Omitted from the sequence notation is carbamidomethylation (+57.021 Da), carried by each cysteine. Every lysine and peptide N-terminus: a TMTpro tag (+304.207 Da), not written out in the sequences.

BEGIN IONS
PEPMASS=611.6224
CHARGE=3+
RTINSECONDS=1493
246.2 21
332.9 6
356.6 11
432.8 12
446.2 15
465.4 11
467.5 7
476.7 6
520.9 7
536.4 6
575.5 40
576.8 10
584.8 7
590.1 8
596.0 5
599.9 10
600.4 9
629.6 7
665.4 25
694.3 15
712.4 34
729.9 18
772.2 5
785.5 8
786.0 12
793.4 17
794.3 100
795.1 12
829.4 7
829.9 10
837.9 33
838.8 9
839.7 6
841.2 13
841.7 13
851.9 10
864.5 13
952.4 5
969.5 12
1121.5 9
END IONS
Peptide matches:
#1 CAEQAQEHEAEAR [confident, 99%]
Elemental formula: C67[13C]7H118N22[15N]2O28S
Precursor mass error: +0.5 ppm
Intensity explained: 68%
Cleavages seen: 11 of 12
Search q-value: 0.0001
Fragment annotation: 794.3 b11 2+, 575.5 y5, 712.4 y6, 665.4 b3, 246.2 y2, 729.9 b10 2+, 793.4 b4, 694.3 b9 2+, 446.2 y4, 864.5 b5, 432.8 b5 2+, 969.5 y8, 465.4 b1, 356.6 y6 2+, 829.9 b12 2+, 1121.5 b7, 785.5 b11-H2O 2+, 520.9 y9 2+, 584.8 y10 2+, 536.4 b2, 952.4 y8-NH3

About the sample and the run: Sample organism: Mus musculus. The sample: material: retina; mixed conditions: nine mouse strains at 4, 12 and 18 months, both sexes, plus pooled carrier channel. Enzyme: trypsin. Fragment spectra were generated by CID and measured on Orbitrap Eclipse. Fragment m/z values are accurate only to about 0.5.